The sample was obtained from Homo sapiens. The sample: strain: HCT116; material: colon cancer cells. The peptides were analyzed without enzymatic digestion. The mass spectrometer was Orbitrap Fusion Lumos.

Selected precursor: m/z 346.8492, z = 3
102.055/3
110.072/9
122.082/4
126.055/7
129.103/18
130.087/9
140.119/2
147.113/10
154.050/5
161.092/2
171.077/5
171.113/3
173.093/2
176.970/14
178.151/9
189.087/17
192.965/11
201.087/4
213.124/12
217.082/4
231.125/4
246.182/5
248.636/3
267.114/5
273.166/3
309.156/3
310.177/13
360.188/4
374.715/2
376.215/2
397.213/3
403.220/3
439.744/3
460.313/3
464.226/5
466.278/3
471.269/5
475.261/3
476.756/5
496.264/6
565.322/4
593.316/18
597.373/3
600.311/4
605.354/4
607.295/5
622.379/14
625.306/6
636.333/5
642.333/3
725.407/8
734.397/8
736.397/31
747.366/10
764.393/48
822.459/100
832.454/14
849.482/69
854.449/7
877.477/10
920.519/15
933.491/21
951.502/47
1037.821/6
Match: SEAERRPPP - high
Elemental formula: C43H71N15O15 | Theoretical neutral mass: 1037.5254 Da | Error: +0.3 ppm | Cleavages seen: 7 of 8 | Species: Homo sapiens | Neutral mass: 1037.526 Da
Ion assignments:
y2	213.124
y3	310.177
y4	466.278
y5	622.379
y6++	376.215
y7	822.459
y8	951.502
b2	217.082
y5-NH3	605.354
y6-NH3	734.397
y7-NH3++	403.220
y8-H2O	933.491
a2	189.087
immonium E	102.055